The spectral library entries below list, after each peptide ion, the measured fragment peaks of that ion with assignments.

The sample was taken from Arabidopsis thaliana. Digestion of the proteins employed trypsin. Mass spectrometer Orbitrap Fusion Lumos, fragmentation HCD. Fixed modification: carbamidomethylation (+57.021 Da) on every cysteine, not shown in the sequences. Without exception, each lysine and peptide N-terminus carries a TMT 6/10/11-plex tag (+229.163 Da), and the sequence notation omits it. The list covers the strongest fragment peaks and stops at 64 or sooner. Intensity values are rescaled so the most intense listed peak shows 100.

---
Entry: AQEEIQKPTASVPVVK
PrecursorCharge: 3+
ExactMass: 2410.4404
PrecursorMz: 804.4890
peakList:
  671.466: 100  # y4
  643.380: 59  # b7^2+
  821.464: 55  # b11^2+
  1127.671: 45
  230.170: 42  # tag ion
  870.999: 40  # b12^2+
  1126.702: 32  # y9
  376.276: 28  # y1
  777.949: 20  # b10^2+
  629.384: 18
  475.345: 18  # y2
  178.309: 17
  857.001: 17
  687.352: 17  # b4
  861.993: 15  # b12-18^2+
  798.485: 14  # precursor-18^3+
  969.058: 13  # b14^2+
  928.492: 12  # b6
  800.435: 12  # b5
  812.460: 12  # b11-18^2+
  1263.594: 12
  1451.661: 12
  345.198: 11
  301.208: 10  # b1
  1127.166: 10
  558.309: 10  # b3
  1450.664: 9
  857.572: 9  # y6
  742.428: 9  # b9^2+
  1091.644: 9
  807.468: 8
  770.534: 8  # y5
  1285.750: 8  # b7
  945.520: 8
  742.487: 8  # y10^2+
  429.267: 8  # b2
  772.444: 8  # a5
  928.599: 8  # y7
  763.951: 7
  1056.126: 7  # y15^2+
  795.888: 6
  1150.517: 6
  273.213: 6  # a1
  515.303: 5
  1449.660: 5
  1130.633: 5
  992.096: 5  # y14^2+
  863.056: 5  # y12^2+
  927.579: 5  # y13^2+
  788.414: 5
  1118.654: 5
  175.119: 5
  1018.592: 4  # b15^2+
  980.410: 4
  806.517: 4  # y11^2+
  514.340: 4
  728.437: 4
  789.816: 4
  758.892: 4
  574.414: 4  # y3
  848.000: 4
  720.419: 4
  1740.986: 3  # b12
  659.357: 3  # a4
Certainty: 99%

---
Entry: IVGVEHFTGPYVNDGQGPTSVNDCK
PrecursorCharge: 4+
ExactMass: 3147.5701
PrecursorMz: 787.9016
peakList:
  765.378: 100  # y4
  536.308: 67  # y2
  715.390: 64  # b11^2+
  701.392: 49
  764.924: 47  # b12^2+
  432.762: 47  # b6^2+
  585.331: 43  # b9^2+
  651.335: 42  # y3
  727.457: 39  # b5
  879.459: 35  # b14^2+
  951.479: 32  # y6
  972.000: 32  # b16^2+
  864.445: 32  # y5
  1000.511: 28  # b17^2+
  376.277: 26  # y1
  821.946: 26  # b13^2+
  907.972: 26  # b15^2+
  1011.585: 22  # b7
  1149.579: 21  # y8
  864.520: 21  # b6
  556.821: 20  # b8^2+
  178.316: 20
  575.294: 19  # y8^2+
  178.306: 19
  506.297: 19  # b7^2+
  916.482: 19
  750.926: 18
  1206.600: 18  # y9
  230.171: 18  # tag ion
  1052.527: 16  # y7
  992.001: 13  # b17-17^2+
  576.326: 13  # b9-18^2+
  1112.634: 12  # b8
  633.858: 12  # b10^2+
  598.415: 12  # b4
  1169.653: 12  # b9
  748.352: 12  # y4-17
  667.342: 11
  963.492: 11  # b16-17^2+
  110.071: 10  # imm(H)
  155.082: 10  # internal GP
  603.805: 9  # y9^2+
  958.007: 9
  934.457: 9  # y6-17
  343.256: 9  # b1
  268.130: 8
  256.130: 8  # internal TGP
  230.077: 8  # internal ND
  765.440: 8
  238.119: 7  # internal TGP-18
  499.345: 7  # b3
  171.113: 7
  250.119: 7
  978.509: 7
  991.501: 7  # b17-18^2+
  159.113: 6
  442.324: 6  # b2
  307.141: 6
  1429.777: 6  # b11
  661.327: 6
  836.521: 6  # a6
  418.764: 6
  181.097: 5
  907.479: 5
Certainty: 99%

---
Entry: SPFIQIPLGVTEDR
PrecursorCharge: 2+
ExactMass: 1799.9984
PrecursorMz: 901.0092
peakList:
  886.465: 100  # y8
  1484.812: 91  # y13
  802.468: 83  # b5
  230.171: 75  # tag ion
  317.203: 70  # b1
  175.119: 52  # y1
  915.552: 46  # b6
  1643.884: 39
  289.208: 38  # a1
  561.325: 35  # b3
  674.409: 32  # b4
  1127.607: 31  # y10
  999.549: 26  # y9
  290.146: 24  # y2
  486.272: 22  # internal PFIQ
  1571.844: 21
  245.129: 21  # internal PF
  1240.690: 21  # y11
  178.310: 19
  646.414: 16  # a4
  869.439: 14  # y8-17
  533.329: 14  # a3
  1110.582: 14  # y10-17
  892.504: 13  # precursor-18^2+ iso1
  774.473: 13  # a5
  1642.881: 12
  627.854: 12
  627.353: 11
  1387.759: 11  # y12
  887.559: 11  # a6
  676.328: 10  # y6
  198.076: 10
  892.005: 10  # precursor-18^2+
  268.166: 9  # internal PLG
  1626.877: 8
  217.134: 8  # internal PF-28
  188.160: 8
  826.433: 7
  339.240: 7
  599.356: 7  # internal PFIQI
  358.213: 7  # internal PFI
  712.352: 7
  458.279: 6
  520.238: 6  # y4
  176.160: 6
  173.150: 6
  287.192: 6
  503.211: 6  # y4-17
  273.120: 6  # y2-17
  1109.597: 6  # y10-18
  1182.713: 5  # b9
  789.411: 5  # y7
  242.150: 5  # internal IQ
  886.006: 5
  450.274: 5
  986.502: 5
  868.462: 4  # y8-18
  175.156: 4
  659.303: 4  # y6-17
  384.246: 4
  1467.794: 4  # y13-17
  367.235: 4  # internal PLGV
  229.167: 4
  878.995: 4
Certainty: 99%